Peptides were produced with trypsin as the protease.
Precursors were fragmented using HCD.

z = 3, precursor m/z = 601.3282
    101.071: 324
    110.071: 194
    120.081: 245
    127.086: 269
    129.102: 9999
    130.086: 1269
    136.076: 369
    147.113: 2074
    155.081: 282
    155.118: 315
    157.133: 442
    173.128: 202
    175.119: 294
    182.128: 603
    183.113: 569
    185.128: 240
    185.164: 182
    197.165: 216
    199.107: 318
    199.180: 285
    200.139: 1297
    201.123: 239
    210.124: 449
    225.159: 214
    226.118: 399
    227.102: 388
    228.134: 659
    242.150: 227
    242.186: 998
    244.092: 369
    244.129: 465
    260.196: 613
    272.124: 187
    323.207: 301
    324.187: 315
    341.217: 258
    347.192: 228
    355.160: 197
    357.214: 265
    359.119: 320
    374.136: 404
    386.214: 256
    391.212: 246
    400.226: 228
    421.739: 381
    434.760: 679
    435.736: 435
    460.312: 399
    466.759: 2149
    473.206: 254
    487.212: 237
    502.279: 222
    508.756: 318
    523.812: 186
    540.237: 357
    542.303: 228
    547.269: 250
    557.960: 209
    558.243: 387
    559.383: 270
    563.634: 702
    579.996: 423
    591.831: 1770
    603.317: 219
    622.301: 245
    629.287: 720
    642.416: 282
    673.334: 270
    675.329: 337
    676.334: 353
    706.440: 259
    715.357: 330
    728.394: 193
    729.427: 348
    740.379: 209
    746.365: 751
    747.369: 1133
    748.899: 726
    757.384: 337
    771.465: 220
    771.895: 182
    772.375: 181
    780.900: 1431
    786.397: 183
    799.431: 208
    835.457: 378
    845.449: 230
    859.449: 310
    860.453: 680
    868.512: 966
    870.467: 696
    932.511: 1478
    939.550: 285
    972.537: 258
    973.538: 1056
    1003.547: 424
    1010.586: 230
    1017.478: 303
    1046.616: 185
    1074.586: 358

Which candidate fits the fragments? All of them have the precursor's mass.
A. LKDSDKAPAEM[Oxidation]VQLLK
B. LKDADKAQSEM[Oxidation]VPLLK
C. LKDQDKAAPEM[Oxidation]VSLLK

(C)
Per candidate, the matched b and y ions number 7 for A, 11 for B and 20 for C.

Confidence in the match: 99%
What each peak is: y(1)+ (147.113), y(2)+ (260.196), y(4)+ (460.312), y(5)+ (559.383), y(7)+ (835.457), y(8)+ (932.511), y(8)++ (466.759), y(9)+ (1003.547), y(9)++ (502.279), y(10)+ (1074.586), y(14)++ (780.900), y(15)+++ (563.634), b(2)+ (242.186), b(3)+ (357.214), b(6)+ (728.394), b(7)+ (799.431), b(8)+ (870.467), b(8)++ (435.736), b(11)++ (622.301), b(13)++ (715.357), b(14)++ (771.895), y(1)-H2O+ (129.102), y(1)-NH3+ (130.086), y(6)-CH4SO+ (642.416), y(7)-CH4SO+ (771.465), y(8)-CH4SO+ (868.512), y(8)-CH4SO++ (434.760), y(9)-CH4SO+ (939.550), y(10)-CH4SO+ (1010.586), y(14)-CH4SO++ (748.899), b(2)-NH3+ (225.159), b(7)-H2O++ (391.212), prec-CH4SO+++ (579.996), DQD internal (359.119), PEM[Oxidation] internal (374.136), PEM[Oxidation]V internal (473.206), KDQD internal (487.212), immonium Q (101.071)